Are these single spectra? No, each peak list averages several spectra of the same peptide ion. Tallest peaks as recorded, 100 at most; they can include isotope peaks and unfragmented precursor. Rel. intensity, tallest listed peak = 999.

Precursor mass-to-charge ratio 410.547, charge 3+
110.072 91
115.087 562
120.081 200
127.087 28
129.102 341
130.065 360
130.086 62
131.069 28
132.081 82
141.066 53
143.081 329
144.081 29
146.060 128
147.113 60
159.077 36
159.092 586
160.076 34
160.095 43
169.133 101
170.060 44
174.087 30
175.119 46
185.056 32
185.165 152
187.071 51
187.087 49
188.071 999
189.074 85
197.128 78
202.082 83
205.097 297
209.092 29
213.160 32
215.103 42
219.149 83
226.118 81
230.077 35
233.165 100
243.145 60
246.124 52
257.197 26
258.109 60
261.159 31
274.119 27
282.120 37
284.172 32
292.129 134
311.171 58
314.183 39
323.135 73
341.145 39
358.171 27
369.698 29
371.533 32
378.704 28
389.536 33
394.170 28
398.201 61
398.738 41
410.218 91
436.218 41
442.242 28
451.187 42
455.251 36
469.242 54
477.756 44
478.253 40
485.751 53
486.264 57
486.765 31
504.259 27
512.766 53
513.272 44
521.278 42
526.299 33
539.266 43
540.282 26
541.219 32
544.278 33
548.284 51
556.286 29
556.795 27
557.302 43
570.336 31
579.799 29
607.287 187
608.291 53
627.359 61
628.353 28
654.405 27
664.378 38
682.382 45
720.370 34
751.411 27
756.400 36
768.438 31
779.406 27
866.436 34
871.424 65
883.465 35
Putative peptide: AADNKKPVNSW
P(correct): 0.99
PTMs: none
Chemical formula: C54H84N16O17
Calculated mass: 1228.6200 Da
Protein: Acid stress chaperone HdeA (hdeA, P0AES9)
Protein positions: 27-37
Organism: Escherichia coli
Peak labels:
159.092: immonium W
115.087: a2
143.081: b2
205.097: y1
292.129: y2
398.201: internal PVNS
258.109: b3
311.171: internal PVN
486.264: internal DNKK
187.087: y1-H2O
477.756: y8-H2O^2+
160.095: immonium W isotope
478.253: y8-H2O^2+ isotope
544.278: y9^2+
579.799: y10^2+
358.171: internal DNK
274.119: y2-H2O

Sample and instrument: Organism(s): Escherichia coli. Ions fragmented via HCD.